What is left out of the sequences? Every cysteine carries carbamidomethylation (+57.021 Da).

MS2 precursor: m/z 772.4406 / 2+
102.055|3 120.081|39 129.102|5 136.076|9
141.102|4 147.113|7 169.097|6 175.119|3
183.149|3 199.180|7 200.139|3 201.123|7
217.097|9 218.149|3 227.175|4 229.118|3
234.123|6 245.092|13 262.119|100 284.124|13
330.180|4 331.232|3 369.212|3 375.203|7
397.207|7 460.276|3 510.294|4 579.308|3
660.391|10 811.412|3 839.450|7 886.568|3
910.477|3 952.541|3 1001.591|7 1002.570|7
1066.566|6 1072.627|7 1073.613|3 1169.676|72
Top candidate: FNLPADLLSLELAK - 0.99
Precursor error: +0.6 ppm; Intensity explained: 84%; Bond coverage: 10 of 13; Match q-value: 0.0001; Protein: Nebulin isoform X1 (neb, A0AC58GGB3); Position in protein: 2814-2827
Fragment assignments: y1 (147.113); y2 (218.149); y3 (331.232); y4 (460.276); y6 (660.391); y8 (886.568); y9 (1001.591); y10 (1072.627); y11 (1169.676); b2 (262.119); b3 (375.203); y1-H2O (129.102); y2-H2O (200.139); y2-NH3 (201.123); b2-NH3 (245.092); a2 (234.123); PA-CO internal (141.102); PA internal (169.097); LL-CO internal (199.180); LL internal (227.175); DL internal (229.118); PAD internal (284.124); LPAD internal (397.207); PADLL internal (510.294); Imm-E (102.055); Imm-F (120.081)

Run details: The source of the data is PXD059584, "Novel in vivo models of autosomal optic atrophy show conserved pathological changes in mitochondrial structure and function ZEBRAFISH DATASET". Organism(s): Danio rerio. Sample conditions: material: larval heads. Proteins were proteolysed with trypsin. Acquisition instrument: Q Exactive. These are deconvoluted peaks, so an ion of higher charge, the precursor included, can appear at its 1+ m/z.